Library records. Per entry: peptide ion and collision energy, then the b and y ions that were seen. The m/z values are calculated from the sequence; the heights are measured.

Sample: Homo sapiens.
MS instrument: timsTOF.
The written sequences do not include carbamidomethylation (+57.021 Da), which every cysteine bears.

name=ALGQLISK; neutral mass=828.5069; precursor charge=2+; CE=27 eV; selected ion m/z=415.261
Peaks
  234.145[459] [y2]
  347.229[176] [y3]
  370.208[198] [b4]
  460.313[212] [y4]
  588.372[234] [y5]
  645.393[1000] [y6]
  758.477[45] [y7]

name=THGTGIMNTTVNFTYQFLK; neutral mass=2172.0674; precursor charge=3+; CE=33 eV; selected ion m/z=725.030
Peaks
  457.213[1000] [b9^2]
  567.289[604] [b6]
  580.311[865] [y9^2]
  698.329[865] [b7]
  698.387[490] [y5]
  799.435[573] [y6]
  812.372[594] [b8]
  913.420[385] [b9]
  946.503[396] [y7]
  1014.467[250] [b10]
  1036.517[667] [y18^2]
  1060.546[1000] [y8]
  1159.615[312] [y9]
  1260.662[917] [y10]

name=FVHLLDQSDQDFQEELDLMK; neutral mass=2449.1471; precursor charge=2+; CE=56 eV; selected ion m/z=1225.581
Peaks
  278.153[748] [y2]
  384.203[475] [b3]
  391.237[768] [y3]
  497.287[1000] [b4]
  610.371[636] [b5]
  725.398[404] [b6]
  748.391[475] [y6]
  853.457[495] [b7]
  1005.492[565] [y8]
  1152.561[707] [y9]

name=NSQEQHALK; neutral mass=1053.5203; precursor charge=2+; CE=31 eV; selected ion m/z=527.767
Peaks
  330.141[405] [b3]
  468.293[1000] [y4]
  596.352[318] [y5]
  725.394[244] [y6]
  795.338[145] [b7]
  853.453[236] [y7]

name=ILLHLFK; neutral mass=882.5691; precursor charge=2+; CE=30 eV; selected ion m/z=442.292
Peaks
  294.181[991] [y2]
  407.265[1000] [y3]
  477.318[736] [b4]
  544.324[538] [y4]
  657.408[924] [y5]
  737.471[745] [b6]
  770.492[688] [y6]

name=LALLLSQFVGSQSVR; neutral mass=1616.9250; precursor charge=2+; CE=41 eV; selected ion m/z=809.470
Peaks
  298.213[820] [b3]
  361.219[346] [y3]
  411.297[751] [b4]
  489.278[498] [y4]
  524.381[194] [b5]
  576.310[253] [y5]
  611.413[336] [b6]
  633.331[1000] [y6]
  732.400[590] [y7]
  739.471[300] [b7]
  879.468[594] [y8]
  886.540[373] [b8]
  985.608[51] [b9]
  1007.527[396] [y9]
  1094.559[1000] [y10]
  1207.643[558] [y11]
  1320.727[143] [y12]
  1344.752[212] [b13]

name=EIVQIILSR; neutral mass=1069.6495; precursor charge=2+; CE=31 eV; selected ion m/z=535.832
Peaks
  342.202[516] [b3]
  375.235[247] [y3]
  470.261[242] [b4]
  488.319[894] [y4]
  583.345[106] [b5]
  601.403[1000] [y5]
  729.462[573] [y6]
  828.530[353] [y7]

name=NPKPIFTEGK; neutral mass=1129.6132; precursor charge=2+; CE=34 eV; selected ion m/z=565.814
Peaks
  340.198[615] [b3]
  434.225[484] [y4]
  581.293[317] [y5]
  694.377[590] [y6]
  697.403[280] [b6]
  791.430[1000] [y7]
  984.515[596] [b9]

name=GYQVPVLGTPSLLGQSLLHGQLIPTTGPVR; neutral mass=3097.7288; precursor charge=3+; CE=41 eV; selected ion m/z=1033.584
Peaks
  349.151[1000] [b3]
  448.219[611] [b4]
  545.272[398] [b5]
  644.340[213] [b6]
  727.410[158] [y7]
  757.424[281] [b7]
  814.446[208] [b8]
  840.494[421] [y8]
  887.502[113] [y17^2]
  1044.102[348] [y20^2]
  1092.629[276] [y21^2]
  1138.658[190] [y11]
  1143.152[416] [y22^2]
  1171.663[59] [y23^2]
  1228.205[244] [y24^2]
  1277.739[281] [y25^2]
  1326.266[271] [y26^2]
  1375.800[443] [y27^2]